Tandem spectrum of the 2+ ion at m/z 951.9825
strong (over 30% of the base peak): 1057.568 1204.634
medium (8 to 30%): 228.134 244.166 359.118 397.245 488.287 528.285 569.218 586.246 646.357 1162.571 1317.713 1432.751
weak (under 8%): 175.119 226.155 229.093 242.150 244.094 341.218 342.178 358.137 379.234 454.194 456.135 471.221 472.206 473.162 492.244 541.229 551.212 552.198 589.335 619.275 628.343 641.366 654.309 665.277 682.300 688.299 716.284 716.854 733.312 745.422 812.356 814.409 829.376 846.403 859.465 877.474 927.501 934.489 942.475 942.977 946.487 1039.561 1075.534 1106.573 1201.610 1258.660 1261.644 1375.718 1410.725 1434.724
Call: INNEDLFPTNVGTPFPK (confidence 99%)
Explained intensity: 66%; Protein's organism: Homo sapiens; Neutral mass: 1901.950 Da; Residues the ladder does not order: I1-N2, P8-T9, P14-F15, P16-K17
Fragment ions:
y2-H2O 226.155
b2 228.134
internal NN 229.093
internal NE 244.094
y2 244.166
b3 342.178
internal NNE 358.137
internal NED 359.118
b4-NH3 454.194
b4 471.221
internal NEDL 472.206
internal NNED 473.162
y4 488.287
b5-NH3 569.218
b5 586.246
y5 589.335
y6-H2O 628.343
y6 646.357
b6-NH3 682.300
y7 745.422
b7-NH3 829.376
b7 846.403
y8 859.465
precursor-H2O++ 942.977
y10-H2O 1039.561
y10 1057.568
y11 1204.634
y12 1317.713
y13 1432.751

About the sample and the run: This sample is of Homo sapiens origin. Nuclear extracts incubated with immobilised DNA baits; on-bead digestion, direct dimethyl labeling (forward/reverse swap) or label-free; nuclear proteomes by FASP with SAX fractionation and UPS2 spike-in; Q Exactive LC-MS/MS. Experimental condition: material: peripheral blood mononuclear cell nuclear extract; treatment: none (nuclear proteome); extract: nuclear extract, FASP digest; method: label-free, SAX fractionation; fraction: SAX pH 8. The experiment used HCD for fragmentation.